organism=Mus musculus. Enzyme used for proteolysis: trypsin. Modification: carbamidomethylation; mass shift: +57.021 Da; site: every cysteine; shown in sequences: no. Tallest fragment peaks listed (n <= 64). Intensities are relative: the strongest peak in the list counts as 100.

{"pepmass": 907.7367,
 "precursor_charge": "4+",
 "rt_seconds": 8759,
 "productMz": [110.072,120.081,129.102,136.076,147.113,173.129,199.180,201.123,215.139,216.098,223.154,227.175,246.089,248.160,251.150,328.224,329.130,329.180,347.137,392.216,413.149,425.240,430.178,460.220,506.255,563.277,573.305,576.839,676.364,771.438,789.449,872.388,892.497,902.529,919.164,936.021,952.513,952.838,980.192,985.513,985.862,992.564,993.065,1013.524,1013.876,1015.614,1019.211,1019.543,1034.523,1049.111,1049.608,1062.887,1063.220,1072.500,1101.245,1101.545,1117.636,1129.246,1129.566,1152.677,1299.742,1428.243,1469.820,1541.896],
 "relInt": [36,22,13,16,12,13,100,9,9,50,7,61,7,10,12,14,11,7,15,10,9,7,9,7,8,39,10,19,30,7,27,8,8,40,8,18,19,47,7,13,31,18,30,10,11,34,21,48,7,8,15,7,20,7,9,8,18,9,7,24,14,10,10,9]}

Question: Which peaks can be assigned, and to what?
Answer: 147.113 (y1), 248.160 (y2), 392.216 (y4), 506.255 (y5), 563.277 (y6), 676.364 (y7), 789.449 (y8), 902.529 (y9), 1015.614 (y10), 1152.677 (y11), 576.839 (y11(2+)), 1299.742 (y12), 892.497 (y18(2+)), 936.021 (y19(2+)), 992.564 (y20(2+)), 1049.111 (y21(2+)), 1117.636 (y22(2+)), 1428.243 (y27(2+)), 952.513 (y27(3+)), 1019.211 (y29(3+)), 1062.887 (y30(3+)), 227.175 (b2), 328.224 (b3), 573.305 (b5), 129.102 (y1-H2O), 771.438 (y8-H2O), 425.240 (b4-NH3), 199.180 (a2), 173.129 (internal TV-CO), 201.123 (internal TV), 215.139 (internal LT), 216.098 (internal TN), 223.154 (internal HL-CO), 246.089 (internal NM), 251.150 (internal HL), 329.130 (internal TNM-H2O), 329.180 (internal LTN), 347.137 (internal TNM), 460.220 (internal LTNM), 110.072 (imm(H)), 120.081 (imm(F)), 136.076 (imm(Y)), 952.838 (y27(3+) isotope), 993.065 (y20(2+) isotope), 1019.543 (y29(3+) isotope), 1049.608 (y21(2+) isotope), 1063.220 (y30(3+) isotope)

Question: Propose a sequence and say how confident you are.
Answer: LLTNMTVTNDYQHLLSGSVAGLFHLLLLGNGSTK, 0.99

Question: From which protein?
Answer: Armadillo repeat-containing protein 10 (Armc10, Q9D0L7), residues 165 to 198.

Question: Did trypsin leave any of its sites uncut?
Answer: It has none.

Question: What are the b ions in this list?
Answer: b2, b3 and b5.

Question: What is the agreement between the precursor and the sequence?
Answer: From the calculated m/z, 907.7355, an error of +1.3 ppm follows.